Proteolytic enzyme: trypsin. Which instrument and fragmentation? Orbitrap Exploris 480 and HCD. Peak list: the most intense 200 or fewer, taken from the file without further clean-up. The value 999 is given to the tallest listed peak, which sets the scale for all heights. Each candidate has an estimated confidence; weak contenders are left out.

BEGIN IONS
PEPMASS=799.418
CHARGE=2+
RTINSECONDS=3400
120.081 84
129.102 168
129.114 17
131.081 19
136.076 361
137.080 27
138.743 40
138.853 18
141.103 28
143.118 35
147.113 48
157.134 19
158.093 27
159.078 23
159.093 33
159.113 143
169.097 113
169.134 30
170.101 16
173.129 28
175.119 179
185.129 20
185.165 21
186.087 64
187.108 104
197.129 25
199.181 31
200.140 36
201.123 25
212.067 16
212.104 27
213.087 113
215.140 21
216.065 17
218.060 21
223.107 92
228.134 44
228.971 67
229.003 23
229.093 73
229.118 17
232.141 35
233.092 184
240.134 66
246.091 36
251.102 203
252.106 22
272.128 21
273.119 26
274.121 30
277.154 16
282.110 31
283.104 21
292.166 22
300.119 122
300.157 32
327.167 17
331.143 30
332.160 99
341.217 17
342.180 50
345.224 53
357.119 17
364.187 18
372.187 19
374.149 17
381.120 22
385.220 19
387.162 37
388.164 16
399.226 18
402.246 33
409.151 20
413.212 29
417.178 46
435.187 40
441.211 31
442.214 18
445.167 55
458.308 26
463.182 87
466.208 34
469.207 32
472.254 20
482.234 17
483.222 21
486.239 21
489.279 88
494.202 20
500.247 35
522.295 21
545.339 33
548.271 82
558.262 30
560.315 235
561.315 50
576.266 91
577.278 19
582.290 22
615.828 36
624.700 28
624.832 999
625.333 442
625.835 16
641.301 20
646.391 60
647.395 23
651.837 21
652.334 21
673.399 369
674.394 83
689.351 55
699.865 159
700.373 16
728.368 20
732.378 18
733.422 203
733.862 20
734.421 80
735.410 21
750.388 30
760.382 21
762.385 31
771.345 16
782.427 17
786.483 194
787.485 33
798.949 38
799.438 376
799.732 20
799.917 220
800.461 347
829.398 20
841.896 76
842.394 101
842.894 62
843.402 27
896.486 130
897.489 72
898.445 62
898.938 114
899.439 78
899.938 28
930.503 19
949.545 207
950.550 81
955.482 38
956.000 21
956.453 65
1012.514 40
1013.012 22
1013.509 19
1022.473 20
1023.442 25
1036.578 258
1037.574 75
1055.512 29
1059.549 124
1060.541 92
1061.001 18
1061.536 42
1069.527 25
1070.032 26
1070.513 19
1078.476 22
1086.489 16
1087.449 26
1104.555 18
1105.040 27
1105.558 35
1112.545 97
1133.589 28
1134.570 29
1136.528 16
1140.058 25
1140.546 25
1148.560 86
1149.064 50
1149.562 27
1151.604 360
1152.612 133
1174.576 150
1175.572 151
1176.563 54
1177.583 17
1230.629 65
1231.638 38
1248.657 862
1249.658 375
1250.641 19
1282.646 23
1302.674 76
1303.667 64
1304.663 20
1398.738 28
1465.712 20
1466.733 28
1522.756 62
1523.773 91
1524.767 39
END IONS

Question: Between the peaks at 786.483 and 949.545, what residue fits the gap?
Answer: Here the gap is 163.062, a match for tyrosine (Y) with its residue mass of 163.063.

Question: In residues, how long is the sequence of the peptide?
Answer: The peptide has 15 residues.

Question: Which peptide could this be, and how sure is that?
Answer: YSVPDSYIIASGGIR
How sure: confident, 99%

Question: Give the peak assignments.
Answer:
* 129.114 = immonium R
* 131.081 = internal AS-CO
* 136.076 = immonium Y
* 137.080 = immonium Y+i
* 157.134 = internal IA-CO
* 158.093 = y1-NH3
* 159.078 = internal AS
* 159.113 = internal SV-CO
* 169.097 = internal SV-H2O
* 169.134 = internal VP-CO
* 170.101 = internal SV-H2O+i
* 175.119 = y1
* 185.129 = internal IA
* 187.108 = internal SV
* 197.129 = internal VP
* 213.087 = internal PD
* 223.107 = a2
* 228.134 = internal GGI
* 233.092 = b2-H2O
* 251.102 = b2
* 252.106 = b2+i
* 273.119 = internal ASGG
* 277.154 = internal YI
* 282.110 = internal PDS-H2O
* 300.119 = internal PDS
* 332.160 = b3-H2O
* 345.224 = y3
* 364.187 = internal SYI
* 385.220 = y4-NH3
* 402.246 = y4
* 463.182 = internal PDSY
* 472.254 = y5-NH3
* 489.279 = y5
* 560.315 = y6
* 561.315 = y6+i
* 576.266 = internal PDSYI
* 615.828 = y12-H2O^2
* 624.832 = y12^2
* 625.333 = y12^2+i
* 625.835 = y12^2+2i
* 673.399 = y7
* 689.351 = internal PDSYII
* 786.483 = y8
* 787.485 = y8+i
* 949.545 = y9
* 950.550 = y9+i
* 1036.578 = y10
* 1037.574 = y10+i
* 1133.589 = y11-H2O
* 1134.570 = y11-NH3
* 1151.604 = y11
* 1152.612 = y11+i
* 1248.657 = y12
* 1249.658 = y12+i

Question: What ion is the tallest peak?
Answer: Identity of m/z 624.832: y12^2 - the last 12 residues (PDSYIIASGGIR), charge 2+.

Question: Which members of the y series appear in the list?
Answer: y1, y3, y4, y5, y6, y7, y8, y9, y10, y11 and y12.

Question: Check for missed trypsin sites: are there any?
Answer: Zero.